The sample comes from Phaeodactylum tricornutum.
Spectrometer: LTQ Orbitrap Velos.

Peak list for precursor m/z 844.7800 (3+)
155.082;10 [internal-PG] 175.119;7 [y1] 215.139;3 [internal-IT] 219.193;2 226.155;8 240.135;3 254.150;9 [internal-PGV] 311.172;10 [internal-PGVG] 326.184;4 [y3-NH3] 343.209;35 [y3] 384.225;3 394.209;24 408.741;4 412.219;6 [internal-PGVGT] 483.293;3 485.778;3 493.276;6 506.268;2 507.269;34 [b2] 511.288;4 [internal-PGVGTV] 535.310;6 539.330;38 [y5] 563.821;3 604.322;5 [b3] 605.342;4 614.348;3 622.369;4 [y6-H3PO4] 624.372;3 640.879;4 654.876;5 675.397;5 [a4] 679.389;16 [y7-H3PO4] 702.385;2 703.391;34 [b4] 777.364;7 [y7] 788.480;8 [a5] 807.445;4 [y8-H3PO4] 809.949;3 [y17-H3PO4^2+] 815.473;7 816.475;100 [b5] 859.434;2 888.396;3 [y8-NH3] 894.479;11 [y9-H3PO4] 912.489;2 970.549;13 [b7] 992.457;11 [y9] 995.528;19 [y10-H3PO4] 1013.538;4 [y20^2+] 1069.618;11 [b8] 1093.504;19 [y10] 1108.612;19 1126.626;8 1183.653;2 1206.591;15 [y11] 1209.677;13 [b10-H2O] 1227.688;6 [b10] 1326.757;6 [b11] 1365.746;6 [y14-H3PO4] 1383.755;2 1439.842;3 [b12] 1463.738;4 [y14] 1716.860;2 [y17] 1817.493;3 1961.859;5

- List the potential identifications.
  [iTRAQ8plex]-SDPVLPGVGTVITSQGT[Phospho]PVPAR
Confidence in the match: 99%

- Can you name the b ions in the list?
  b2, b3, b4, b5, b7, b8, b10, b11 and b12.

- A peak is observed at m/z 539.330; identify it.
  The peak at m/z 539.330 is assigned to y5, which represents the last 5 residues (PVPAR), charge 1+.